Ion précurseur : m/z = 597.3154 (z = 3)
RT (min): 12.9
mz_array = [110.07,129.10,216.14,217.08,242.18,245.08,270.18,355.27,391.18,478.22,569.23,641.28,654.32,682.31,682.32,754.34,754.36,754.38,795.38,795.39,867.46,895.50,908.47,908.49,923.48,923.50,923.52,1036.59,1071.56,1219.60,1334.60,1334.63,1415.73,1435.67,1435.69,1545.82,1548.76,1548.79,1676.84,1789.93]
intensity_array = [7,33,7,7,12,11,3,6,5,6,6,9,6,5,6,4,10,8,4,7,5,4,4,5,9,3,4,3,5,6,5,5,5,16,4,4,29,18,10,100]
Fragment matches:
1789.93	parent
1548.76	y14
1435.67	y13
242.18	b2
245.08	y2-H2O
754.36	y6
1676.84	y15
641.28	y5
110.07	imm. H
478.22	y4
1219.60	y11
355.27	b3
391.18	y3
1334.63	y12
867.46	y7
895.50	a9
923.50	b9
1036.59	b10
Proposed sequence: LKITDSAGHILYSKED
ID confidence: confident, 99%
Elemental formula: C79H128N20O27; Share of listed intensity explained: 61%; Cleavages seen: 10 of 15; From protein: Transmembrane emp24 domain-containing protein 10 (TMED10, P49755); Residues: 74-89; Species: Homo sapiens; Stretches of unproven order: S6-H9, K14-D16

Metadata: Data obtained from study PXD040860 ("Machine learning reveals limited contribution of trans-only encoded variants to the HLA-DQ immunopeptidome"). This sample is of Homo sapiens origin. Experimental condition: run type: fraction series; strain: IHW09090; material: HLA-homozygous B lymphoblastoid cells; medium: RPMI with 15% fetal bovine serum and sodium pyruvate; extract: HLA-DQ-bound peptides (SPVL3 antibody affinity eluate); fraction: RP-HPLC fraction 19. Take into account that no protease digestion was applied to these peptides. Spectra from TripleTOF 5600.